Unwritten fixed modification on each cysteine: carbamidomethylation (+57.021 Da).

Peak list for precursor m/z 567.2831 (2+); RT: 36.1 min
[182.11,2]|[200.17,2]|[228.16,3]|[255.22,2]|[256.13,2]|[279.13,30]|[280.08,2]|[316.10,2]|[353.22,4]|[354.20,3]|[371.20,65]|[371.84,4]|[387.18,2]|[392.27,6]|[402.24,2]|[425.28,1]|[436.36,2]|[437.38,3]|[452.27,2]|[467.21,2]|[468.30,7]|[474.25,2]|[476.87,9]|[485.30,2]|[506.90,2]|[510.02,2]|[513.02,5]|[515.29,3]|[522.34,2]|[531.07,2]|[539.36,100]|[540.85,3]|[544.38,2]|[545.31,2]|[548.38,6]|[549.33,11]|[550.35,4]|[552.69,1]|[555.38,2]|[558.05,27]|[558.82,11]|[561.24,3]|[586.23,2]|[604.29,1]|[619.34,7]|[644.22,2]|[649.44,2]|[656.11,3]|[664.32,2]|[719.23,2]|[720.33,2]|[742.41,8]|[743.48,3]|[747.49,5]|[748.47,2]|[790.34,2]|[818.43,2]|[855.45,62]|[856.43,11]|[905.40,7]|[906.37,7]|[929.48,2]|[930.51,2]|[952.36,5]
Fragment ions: 279.13 = y2; 387.18 = b4; 392.27 = y3; 476.87 = b9++; 515.29 = b5; 548.38 = y4; 558.05 = precursor-H2O++; 586.23 = b6; 619.34 = y5; 742.41 = b7; 743.48 = b7 iso1; 747.49 = y6; 748.47 = y6 iso1; 855.45 = b8; 856.43 = b8 iso1; 929.48 = y8-H2O
Interpretation: ADEAQARIPY
Probability correct: 0.99
Modifications: none
Molecular formula: C49H76N14O17
Calculated mass: 1132.5513 Da
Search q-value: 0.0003

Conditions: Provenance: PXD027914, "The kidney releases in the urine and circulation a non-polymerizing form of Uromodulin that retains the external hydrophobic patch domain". The sample is from Homo sapiens. Sample conditions: method: Orbitrap Fusion Lumos, chymotrypsin digest, CID. The proteins underwent chymotrypsin digestion. Dissociation method: CID. Fragment tolerance: 0.5 m/z.